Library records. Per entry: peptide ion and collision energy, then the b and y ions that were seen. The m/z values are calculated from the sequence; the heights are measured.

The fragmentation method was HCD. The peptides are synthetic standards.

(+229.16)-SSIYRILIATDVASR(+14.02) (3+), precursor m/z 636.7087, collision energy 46
189.135:100.0 "y1"
276.167:11.0 "y2"
317.202:19.0 "b1"
347.204:13.0 "y3"
404.234:54.0 "b2"
418.745:26.0 "b5(2+)"
446.272:81.0 "y4"
475.287:4.0 "b6(2+)"
517.318:88.0 "b3"
531.829:13.0 "b7(2+)"
561.299:10.0 "y5"
588.371:12.0 "b8(2+)"
623.890:8.0 "b9(2+)"
662.347:17.0 "y6"
674.414:5.0 "b10(2+)"
680.382:28.0 "b4"
731.927:41.0 "b11(2+)"
733.384:34.0 "y7"
846.468:21.0 "y8"
959.552:12.0 "y9"
1072.636:9.0 "y10"

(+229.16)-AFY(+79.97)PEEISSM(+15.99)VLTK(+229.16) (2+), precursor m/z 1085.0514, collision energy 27
301.207:65.0 "b1"
376.276:62.0 "y1"
448.276:29.0 "b2"
477.323:50.0 "y2"
590.407:30.0 "y3"
689.476:10.0 "y4"
691.305:100.0 "b3"
739.902:13.0 "y11(2+)"
917.401:17.0 "b5"
923.543:9.0 "y6"
934.951:9.0 "y13(2+)"
1010.575:37.0 "y7"
1046.443:30.0 "b6"
1123.659:20.0 "y8"
1159.527:21.0 "b7"
1478.797:47.0 "y11"
1579.695:13.0 "b11"
1692.779:12.0 "b12"
1868.895:15.0 "y13"

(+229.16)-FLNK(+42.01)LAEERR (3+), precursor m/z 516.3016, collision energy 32
166.114:100.0 "y2(2+)"
175.119:28.0 "y1"
230.635:34.0 "y3(2+)"
295.156:2.0 "y4(2+)"
330.675:7.0 "y5(2+)"
331.220:5.0 "y2"
377.239:6.0 "b1"
387.217:7.0 "y6(2+)"
387.739:52.0 "b4(2+)"
444.281:2.0 "b5(2+)"
460.263:5.0 "y3"
472.270:3.0 "y7(2+)"
479.800:2.0 "b6(2+)"
490.323:8.0 "b2"
529.291:4.0 "y8(2+)"
585.833:12.0 "y9(2+)"
589.305:7.0 "y4"
604.366:16.0 "b3"
660.342:18.0 "y5"
686.893:20.0 "b9(2+)"
773.426:2.0 "y6"
774.471:28.0 "b4"
887.555:6.0 "b5"
958.592:4.0 "b6"
1087.635:8.0 "b7"
1216.677:15.0 "b8"

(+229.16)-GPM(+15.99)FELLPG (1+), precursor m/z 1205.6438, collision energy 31
173.092:2.2 "y2"
287.192:19.6 "b1"
384.244:4.3 "b2"
531.280:10.9 "b3"
678.348:13.0 "b4"
807.391:65.2 "b5"
920.475:100.0 "b6"
1033.559:95.7 "b7"

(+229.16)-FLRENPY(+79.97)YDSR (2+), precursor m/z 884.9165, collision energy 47
175.119:35.0 "y1"
262.151:100.0 "y2"
377.178:3.0 "y3"
377.239:31.0 "b1"
445.258:3.0 "b5(2+)"
490.323:16.0 "b2"
493.785:5.0 "b6(2+)"
646.424:5.0 "b3"
775.466:4.0 "b4"
880.324:3.0 "y6"
889.509:6.0 "b5"